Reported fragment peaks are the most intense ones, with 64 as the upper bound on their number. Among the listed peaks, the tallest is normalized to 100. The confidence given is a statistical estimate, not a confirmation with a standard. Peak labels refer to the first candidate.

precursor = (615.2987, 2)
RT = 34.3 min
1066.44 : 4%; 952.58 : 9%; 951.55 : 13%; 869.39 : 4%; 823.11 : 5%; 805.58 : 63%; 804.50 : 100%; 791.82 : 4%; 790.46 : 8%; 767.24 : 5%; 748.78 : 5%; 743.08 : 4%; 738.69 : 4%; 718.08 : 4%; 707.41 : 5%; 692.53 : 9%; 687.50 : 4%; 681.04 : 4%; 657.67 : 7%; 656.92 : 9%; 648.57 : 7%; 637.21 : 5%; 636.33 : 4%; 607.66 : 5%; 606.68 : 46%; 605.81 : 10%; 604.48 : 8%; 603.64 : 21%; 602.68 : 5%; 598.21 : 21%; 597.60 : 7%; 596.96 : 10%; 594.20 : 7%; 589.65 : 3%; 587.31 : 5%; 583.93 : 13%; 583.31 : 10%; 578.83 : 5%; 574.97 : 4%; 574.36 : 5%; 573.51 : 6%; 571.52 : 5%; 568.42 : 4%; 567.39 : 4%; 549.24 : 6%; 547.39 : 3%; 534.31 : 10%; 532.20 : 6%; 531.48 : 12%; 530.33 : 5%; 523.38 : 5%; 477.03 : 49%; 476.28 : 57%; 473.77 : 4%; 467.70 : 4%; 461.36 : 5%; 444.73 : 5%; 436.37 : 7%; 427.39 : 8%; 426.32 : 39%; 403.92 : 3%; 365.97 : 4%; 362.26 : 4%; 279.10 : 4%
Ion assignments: 426.32 is b(3), 427.39 is b(3) iso1, 436.37 is y(4), 523.38 is b(4), 531.48 is y(5)-H2O, 594.20 is b(5), 606.68 is prec-H2O 2+, 636.33 is y(6), 707.41 is y(7), 804.50 is y(8), 805.58 is y(8) iso1
Likeliest peptide: FDM[+31.9898]PASIAAFK
Est. probability: 85%
Precursor error: +2.5 ppm
Explained intensity: 41%
Neutral mass: 1228.583 Da
Order not fixed by the main ion series: F1-M3, S6-I7, A8-K11

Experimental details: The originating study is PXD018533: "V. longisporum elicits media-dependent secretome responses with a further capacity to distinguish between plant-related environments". Sample source (organism): Verticillium longisporum. The study compares the secreted proteins (exoproteome) of the vascular plant pathogen Verticillium longisporum grown in different media, including non-plant media, pectin-rich simulated xylem medium and xylem sap extracted from Brassica napus. Pre-grown mycelium was shifted into each medium for four days, and supernatant proteins were analysed by gel-based label-free LC-MS/MS. Experimental condition: strain: Vl43; material: culture supernatant (exoproteome); medium: simulated xylem medium; time: 4 days in test medium after 4 days pre-culture. Proteins were digested with trypsin. Spectra were recorded on LTQ Orbitrap Velos using CID fragmentation. Fragments were measured at unit resolution, so match them within 0.5 m/z.